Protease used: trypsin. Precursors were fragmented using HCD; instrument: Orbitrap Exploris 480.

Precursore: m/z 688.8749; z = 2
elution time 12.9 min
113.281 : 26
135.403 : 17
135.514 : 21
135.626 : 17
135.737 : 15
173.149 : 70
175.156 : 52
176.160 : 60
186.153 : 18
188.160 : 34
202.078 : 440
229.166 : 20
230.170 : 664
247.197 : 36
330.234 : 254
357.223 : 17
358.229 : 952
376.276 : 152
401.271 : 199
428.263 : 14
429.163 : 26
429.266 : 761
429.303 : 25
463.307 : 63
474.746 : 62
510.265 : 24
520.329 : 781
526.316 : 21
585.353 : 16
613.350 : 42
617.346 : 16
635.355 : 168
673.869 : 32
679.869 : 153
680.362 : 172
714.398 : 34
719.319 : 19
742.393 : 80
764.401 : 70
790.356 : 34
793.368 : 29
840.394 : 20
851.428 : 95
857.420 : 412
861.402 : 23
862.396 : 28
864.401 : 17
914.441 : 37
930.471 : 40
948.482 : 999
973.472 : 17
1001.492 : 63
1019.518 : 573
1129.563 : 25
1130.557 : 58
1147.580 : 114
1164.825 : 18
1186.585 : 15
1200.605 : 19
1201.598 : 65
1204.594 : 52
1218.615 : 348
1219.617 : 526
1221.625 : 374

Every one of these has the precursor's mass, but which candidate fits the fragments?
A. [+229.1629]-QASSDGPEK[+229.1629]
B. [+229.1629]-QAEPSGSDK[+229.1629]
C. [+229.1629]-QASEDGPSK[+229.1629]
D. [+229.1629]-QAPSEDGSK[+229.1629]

Option: D; peptide: [+229.1629]-QAPSEDGSK[+229.1629]. How many b and y ions match? 8 for A, 10 for B, 10 for C and 17 for D.

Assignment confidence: 0.99
Peak labels: [(230.170, "whole tag"), (330.234, "a1"), (358.229, "b1"), (376.276, "y1"), (401.271, "a2"), (429.163, "internal-PSED"), (429.266, "b2"), (463.307, "y2"), (474.746, "y7^2"), (510.265, "y8^2"), (520.329, "y3"), (526.316, "b3"), (585.353, "a4"), (613.350, "b4"), (617.346, "y4-H2O"), (635.355, "y4"), (679.869, "p-H2O^2"), (680.362, "p-NH3^2"), (714.398, "a5"), (742.393, "b5"), (764.401, "y5"), (840.394, "b6-NH3"), (851.428, "y6"), (857.420, "b6"), (914.441, "b7"), (930.471, "y7-H2O"), (948.482, "y7"), (1019.518, "y8")]